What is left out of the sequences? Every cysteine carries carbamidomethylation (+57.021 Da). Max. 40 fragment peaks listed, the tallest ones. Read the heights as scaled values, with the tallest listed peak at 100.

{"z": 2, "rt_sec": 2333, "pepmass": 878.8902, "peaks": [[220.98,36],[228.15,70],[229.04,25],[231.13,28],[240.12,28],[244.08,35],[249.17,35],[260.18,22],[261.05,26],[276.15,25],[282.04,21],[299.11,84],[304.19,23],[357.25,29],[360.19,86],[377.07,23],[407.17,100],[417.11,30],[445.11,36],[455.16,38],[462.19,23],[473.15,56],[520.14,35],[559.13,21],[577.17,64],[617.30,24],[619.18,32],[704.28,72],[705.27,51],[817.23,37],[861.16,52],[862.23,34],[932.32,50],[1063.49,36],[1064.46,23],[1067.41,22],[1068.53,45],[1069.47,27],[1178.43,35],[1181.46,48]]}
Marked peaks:
304.19  y2 +ER
417.11  y3 +I
617.30  y5 +AE
704.28  y6 +S
817.23  y7 +L
932.32  y8 +D
1063.49  y9 +M
1178.43  y10 +D
249.17  b2 +FT
377.07  b3 +Q
231.13  b2-H2O
220.98  a2
1064.46  y9 M+1
Best match: FTQDSDMDLSAEIER
Assignment confidence: 0.99
PTMs: none; Molecular formula: C72H113N19O30S; Matched intensity: 29%; Backbone bonds with an ion: 10 of 14; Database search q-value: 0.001; Protein's organism: Bacillus subtilis; Residues the ladder does not order: F1-T2, D4-S5, A11-E12, E14-R15

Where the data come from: organism=Bacillus subtilis subsp. subtilis NCIB 3610 = ATCC 6051 = DSM 10. Sample details: strain: NCIB 3610; material: pellicle biofilm cells; time: 28 h. The digesting enzyme was trypsin. Fragmented by HCD. Fragments were measured at unit resolution, so match them within 0.5 m/z.